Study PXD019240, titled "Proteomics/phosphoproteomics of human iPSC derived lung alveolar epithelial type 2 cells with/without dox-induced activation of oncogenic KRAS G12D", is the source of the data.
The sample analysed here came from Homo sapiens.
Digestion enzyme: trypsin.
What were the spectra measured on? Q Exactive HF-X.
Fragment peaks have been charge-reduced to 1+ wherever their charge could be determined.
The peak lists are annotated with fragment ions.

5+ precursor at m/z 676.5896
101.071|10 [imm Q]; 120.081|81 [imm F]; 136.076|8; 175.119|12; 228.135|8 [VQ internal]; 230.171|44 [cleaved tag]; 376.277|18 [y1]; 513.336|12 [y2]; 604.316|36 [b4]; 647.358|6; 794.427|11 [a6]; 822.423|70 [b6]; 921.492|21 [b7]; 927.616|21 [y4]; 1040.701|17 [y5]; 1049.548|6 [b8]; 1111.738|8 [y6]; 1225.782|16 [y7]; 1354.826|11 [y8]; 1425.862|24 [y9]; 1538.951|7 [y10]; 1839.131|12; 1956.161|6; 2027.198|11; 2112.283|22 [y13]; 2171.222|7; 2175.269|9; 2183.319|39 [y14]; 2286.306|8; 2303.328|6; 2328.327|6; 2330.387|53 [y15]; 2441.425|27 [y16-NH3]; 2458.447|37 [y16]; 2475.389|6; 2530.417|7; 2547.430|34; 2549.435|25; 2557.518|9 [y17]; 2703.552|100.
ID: [TMT6plex]-STGEAFVQFASK[TMT6plex]EIAENALGK[TMT6plex]HK[TMT6plex] [confident]
Mods: a TMT 6/10/11-plex tag on the N-terminus, a TMT 6/10/11-plex tag on K12, a TMT 6/10/11-plex tag on K21 and a TMT 6/10/11-plex tag on K23; Calculated monoisotopic mass: 3377.9119 Da; Mass error: -0.1 ppm; Cleavages seen: 15 of 22; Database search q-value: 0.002; Protein match: Heterogeneous nuclear ribonucleoprotein H3 (HNRNPH3, P31942); Protein's organism: Homo sapiens; Stretches of unproven order: S1-E4, A5-F6, S11-E13, G20-K21